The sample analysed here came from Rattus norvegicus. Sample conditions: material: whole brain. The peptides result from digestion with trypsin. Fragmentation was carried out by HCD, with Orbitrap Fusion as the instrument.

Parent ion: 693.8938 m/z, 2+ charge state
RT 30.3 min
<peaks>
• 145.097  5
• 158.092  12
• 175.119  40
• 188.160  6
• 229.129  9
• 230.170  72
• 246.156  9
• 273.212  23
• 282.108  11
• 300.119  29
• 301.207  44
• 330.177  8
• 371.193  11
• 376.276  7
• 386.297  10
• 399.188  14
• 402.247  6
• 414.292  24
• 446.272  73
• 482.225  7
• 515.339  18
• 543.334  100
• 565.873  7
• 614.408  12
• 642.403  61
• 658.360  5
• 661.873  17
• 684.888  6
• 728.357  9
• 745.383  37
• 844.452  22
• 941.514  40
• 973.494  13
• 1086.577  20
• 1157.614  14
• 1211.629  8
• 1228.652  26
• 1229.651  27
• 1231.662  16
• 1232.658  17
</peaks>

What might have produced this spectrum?
1. [+229.1629]-ALEVPSDVTAR | 99%

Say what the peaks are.
175.12 is y1 | 246.16 is y2 | 446.27 is y4 | 745.38 is y7 | 844.45 is y8 | 973.49 is y9 | 1086.58 is y10 | 301.21 is b1 | 414.29 is b2 | 543.33 is b3 | 642.40 is b4 | 941.51 is b7 | 158.09 is y1-NH3 | 229.13 is y2-NH3 | 330.18 is y3-NH3 | 728.36 is y7-NH3 | 273.21 is a1 | 386.30 is a2 | 515.34 is a3 | 614.41 is a4 | 684.89 is precursor-H2O++ | 282.11 is internal-PSD-H2O | 300.12 is internal-PSD | 399.19 is internal-VPSD | 230.17 is intact tag

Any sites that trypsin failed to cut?
No, none.

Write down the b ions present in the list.
b1, b2, b3, b4 and b7.

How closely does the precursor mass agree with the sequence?
m/z calculated: 693.8931. Resulting error: +0.9 ppm.